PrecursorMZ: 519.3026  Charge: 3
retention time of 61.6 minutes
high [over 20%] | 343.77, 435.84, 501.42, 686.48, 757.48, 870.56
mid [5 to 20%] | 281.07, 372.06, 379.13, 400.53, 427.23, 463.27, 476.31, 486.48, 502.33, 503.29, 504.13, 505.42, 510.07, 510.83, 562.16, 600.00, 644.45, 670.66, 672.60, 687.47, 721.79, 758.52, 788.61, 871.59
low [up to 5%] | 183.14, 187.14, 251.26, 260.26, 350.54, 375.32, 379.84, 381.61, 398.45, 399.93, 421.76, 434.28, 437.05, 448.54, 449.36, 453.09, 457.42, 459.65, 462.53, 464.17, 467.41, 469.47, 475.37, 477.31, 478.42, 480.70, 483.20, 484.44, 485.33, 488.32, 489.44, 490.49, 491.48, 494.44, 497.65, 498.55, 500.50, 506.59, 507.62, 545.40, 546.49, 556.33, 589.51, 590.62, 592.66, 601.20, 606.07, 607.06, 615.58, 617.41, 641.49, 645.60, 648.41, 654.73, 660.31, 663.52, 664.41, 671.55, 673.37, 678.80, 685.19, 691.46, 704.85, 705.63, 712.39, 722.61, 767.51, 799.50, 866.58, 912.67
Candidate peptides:
1) KGDTEILIPISEIK (confidence 0.99)
Elemental formula: C70H122N16O23 | Calculated monoisotopic mass: 1554.8869 Da | Precursor error: -0.6 ppm | Bonds covered: 6 of 13 | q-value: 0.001 | Taxon: Clostridioides difficile
Fragment assignments: 260.26 is y2 | 343.77 is y6^2 | 379.13 is b7^2 | 435.84 is b8^2 | 476.31 is y4 | 477.31 is y4+i | 589.51 is y5 | 644.45 is b6 | 645.60 is b6+i | 686.48 is y6 | 687.47 is y6+i | 757.48 is b7 | 758.52 is b7+i | 799.50 is y7 | 870.56 is b8 | 871.59 is b8+i

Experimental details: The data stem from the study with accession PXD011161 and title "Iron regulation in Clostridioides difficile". Derived from Clostridioides difficile 050-P50-2011. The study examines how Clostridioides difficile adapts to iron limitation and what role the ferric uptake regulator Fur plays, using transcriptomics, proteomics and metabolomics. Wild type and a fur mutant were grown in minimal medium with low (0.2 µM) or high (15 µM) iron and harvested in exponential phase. Sample conditions: material: cells (cytoplasmic proteome); genotype: wild type; treatment: low iron; dose: 0.2 µM iron; time: exponential growth phase; medium: Clostridium difficile minimal medium (CDMM). Digestion was done with trypsin. Peptides were fragmented with CID and the spectra were recorded on LTQ Orbitrap Elite. MS2 resolution: low (0.5 m/z tolerance).